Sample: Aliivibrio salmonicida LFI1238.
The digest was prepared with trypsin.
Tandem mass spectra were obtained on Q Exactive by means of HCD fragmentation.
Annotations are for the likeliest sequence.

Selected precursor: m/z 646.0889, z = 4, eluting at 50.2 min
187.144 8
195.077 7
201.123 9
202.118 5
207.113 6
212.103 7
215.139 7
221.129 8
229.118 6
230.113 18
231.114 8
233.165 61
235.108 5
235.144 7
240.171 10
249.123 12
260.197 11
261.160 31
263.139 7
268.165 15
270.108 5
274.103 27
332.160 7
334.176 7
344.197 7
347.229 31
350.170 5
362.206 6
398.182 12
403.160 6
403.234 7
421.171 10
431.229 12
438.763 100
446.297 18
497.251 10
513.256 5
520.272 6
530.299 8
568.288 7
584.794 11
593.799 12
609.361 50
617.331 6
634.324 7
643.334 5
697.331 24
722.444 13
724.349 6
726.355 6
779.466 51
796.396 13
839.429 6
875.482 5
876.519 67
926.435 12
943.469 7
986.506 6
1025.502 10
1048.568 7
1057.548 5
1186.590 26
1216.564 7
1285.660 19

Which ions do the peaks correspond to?
260.197  y2
347.229  y3
446.297  y4
609.361  y5
722.444  y6
779.466  y7
876.519  y8
438.763  y8++
1048.568  y10
261.160  b2
362.206  b3
986.506  b8
1057.548  b9
1186.590  b10
593.799  b10++
1285.660  b11
643.334  b11++
215.139  y4-NH3++
344.197  b3-H2O
520.272  b9-H2O++
584.794  b10-H2O++
634.324  b11-H2O++
233.165  a2
201.123  internal SL
202.118  internal TQ-CO
212.103  internal TQ-H2O
221.129  internal FT-CO
229.118  internal EV
230.113  internal TQ
231.114  internal FT-H2O
235.144  internal YV-CO
249.123  internal FT
263.139  internal YV
268.165  internal PGI
270.108  internal GDP
274.103  internal TGD
332.160  internal YVS-H2O
334.176  internal GIY
350.170  internal YVS
398.182  internal PYH
421.171  internal FTGD
431.229  internal PGIY
497.251  internal PYHV
530.299  internal PGIYV
568.288  internal PYHVA
617.331  internal PGIYVS
697.331  internal PYHVAE

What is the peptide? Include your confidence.
FLTQPYHVAEVFTGDPGIYVSLK, almost certain, 99%